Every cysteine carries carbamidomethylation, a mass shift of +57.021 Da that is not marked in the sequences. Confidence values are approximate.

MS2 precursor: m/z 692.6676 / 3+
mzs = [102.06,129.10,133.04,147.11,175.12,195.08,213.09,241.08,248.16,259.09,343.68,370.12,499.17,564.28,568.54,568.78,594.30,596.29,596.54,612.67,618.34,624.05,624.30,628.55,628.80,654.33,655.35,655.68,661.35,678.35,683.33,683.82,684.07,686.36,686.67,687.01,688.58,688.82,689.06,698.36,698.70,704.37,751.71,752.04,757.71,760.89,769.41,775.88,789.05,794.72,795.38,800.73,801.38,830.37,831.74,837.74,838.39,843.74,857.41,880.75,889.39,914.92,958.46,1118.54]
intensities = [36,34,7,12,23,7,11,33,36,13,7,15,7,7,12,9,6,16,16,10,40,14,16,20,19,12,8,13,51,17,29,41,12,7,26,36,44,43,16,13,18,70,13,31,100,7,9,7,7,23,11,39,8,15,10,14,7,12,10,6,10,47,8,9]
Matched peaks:
- immonium E, 102.06
- y1-H2O, 129.10
- y1, 147.11
- y2, 248.16
- b11^2+, 594.30
- y17^3+, 654.33
- b14^2+, 775.88
- b8, 830.37
- b15^2+, 857.41
- y7, 889.39
- b16^2+, 914.92
- b9, 958.46
- y9, 1118.54
Match: DRAESAAEKTKEYAYDTK [high]
PTMs: none
Elemental formula: C88H138N24O34
Theoretical neutral mass: 2074.9807 Da
Precursor mass error: +0.1 ppm
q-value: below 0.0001

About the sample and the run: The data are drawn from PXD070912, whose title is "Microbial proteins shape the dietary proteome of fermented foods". Metaproteomic survey of 17 fermented foods, each analysed in triplicate, to measure how much microbial protein contributes to the food proteome. This subset holds three tempeh runs. Sample details: material: tempeh; extract: SDS lysate, S-Trap tryptic peptides. Digestion enzyme: trypsin. Fragment spectra were generated by HCD and measured on Orbitrap Exploris 480.